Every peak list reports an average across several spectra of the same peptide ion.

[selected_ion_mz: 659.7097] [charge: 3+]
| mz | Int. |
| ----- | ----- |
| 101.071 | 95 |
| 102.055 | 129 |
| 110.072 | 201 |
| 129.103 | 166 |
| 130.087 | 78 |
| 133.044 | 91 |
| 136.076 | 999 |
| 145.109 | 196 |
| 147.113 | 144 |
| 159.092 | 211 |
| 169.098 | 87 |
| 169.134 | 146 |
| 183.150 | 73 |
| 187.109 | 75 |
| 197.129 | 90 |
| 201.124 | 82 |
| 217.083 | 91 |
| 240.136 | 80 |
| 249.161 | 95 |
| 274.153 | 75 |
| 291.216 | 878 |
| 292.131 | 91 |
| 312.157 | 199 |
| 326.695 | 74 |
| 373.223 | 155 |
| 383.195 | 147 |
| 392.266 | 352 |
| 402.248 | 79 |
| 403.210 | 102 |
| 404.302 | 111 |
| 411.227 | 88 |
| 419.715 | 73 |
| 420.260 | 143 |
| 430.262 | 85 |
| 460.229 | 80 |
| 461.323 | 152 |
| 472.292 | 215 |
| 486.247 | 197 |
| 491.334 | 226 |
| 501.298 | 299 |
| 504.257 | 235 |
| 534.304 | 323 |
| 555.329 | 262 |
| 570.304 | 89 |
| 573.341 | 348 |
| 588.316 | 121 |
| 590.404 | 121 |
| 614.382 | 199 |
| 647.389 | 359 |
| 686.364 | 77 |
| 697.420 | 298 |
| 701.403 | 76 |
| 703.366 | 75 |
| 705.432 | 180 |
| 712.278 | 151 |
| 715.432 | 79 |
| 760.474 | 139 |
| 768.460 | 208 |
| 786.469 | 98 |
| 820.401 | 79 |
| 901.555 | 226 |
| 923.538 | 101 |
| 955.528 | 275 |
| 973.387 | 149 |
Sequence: (+144.10)-EVVTPLGDVYIINEK(+144.10)
Reliability: 0.99
PTMs: an iTRAQ 4-plex tag on the N-terminus and an iTRAQ 4-plex tag on K15 | Molecular formula: C85[13C]6H149N19[15N]2O27 | Theoretical neutral mass: 1976.1074 Da | Share of listed intensity explained: 43% | Cleavages seen: 11 of 14
What each peak is:
136.08: Imm-Y
291.22: y1
647.39: y4
573.34: b4
534.30: y3
955.53: b8
555.33: b4-18
472.29: b3
145.11: tag ion
373.22: b2
383.20: int(PLGD)
420.26: y2
760.47: y5
102.06: Imm-E
923.54: y6
402.25: y2-18
274.15: b1

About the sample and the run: Sample: Plasmodium falciparum. Ion dissociation was performed by HCD.